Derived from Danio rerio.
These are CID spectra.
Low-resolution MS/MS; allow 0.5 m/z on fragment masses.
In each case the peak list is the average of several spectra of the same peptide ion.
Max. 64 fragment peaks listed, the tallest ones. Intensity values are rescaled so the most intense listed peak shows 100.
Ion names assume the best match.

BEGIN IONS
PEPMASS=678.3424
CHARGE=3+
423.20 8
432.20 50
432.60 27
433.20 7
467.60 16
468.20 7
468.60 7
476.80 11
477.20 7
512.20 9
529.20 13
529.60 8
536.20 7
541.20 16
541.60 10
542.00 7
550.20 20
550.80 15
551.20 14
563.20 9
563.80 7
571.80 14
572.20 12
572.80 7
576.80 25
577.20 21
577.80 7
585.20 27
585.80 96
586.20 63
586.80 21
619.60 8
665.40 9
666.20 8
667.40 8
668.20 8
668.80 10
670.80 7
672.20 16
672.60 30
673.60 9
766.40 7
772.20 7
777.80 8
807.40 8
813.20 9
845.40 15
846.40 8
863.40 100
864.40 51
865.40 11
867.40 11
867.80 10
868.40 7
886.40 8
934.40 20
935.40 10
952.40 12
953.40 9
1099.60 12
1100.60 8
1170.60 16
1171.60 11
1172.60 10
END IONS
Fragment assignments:
551.20,y5
665.40,y6
766.40,y7
863.40,y8
432.20,y8++
934.40,y9
867.40,y16++
952.40,b9
476.80,b9++
1099.60,b10
550.20,b10++
1170.60,b11
585.80,b11++
777.80,b15++
813.20,b16++
886.40,b17++
845.40,y8-H2O
576.80,b11-H2O++
563.20,a6
467.60,y9++ or b9-H2O++
541.20,y10++ or b10-H2O++
672.60,prec-H2O+++
846.40,y8-H2O isotope
864.40,y8 isotope
935.40,y9 isotope
953.40,b9 isotope
1100.60,b10 isotope
1171.60,b11 isotope
Candidate: LGEPGHFTLFAPTNAAFDK
Conf.: 99%
Alternatives: n/a
Mods: none
Formula: C95H137N23O27
Calculated monoisotopic mass: 2032.0054 Da
Share of listed intensity explained: 58%
Bonds covered: 10 of 18
Residues whose order the peaks leave open: L1-E3, P4-L9, D18-K19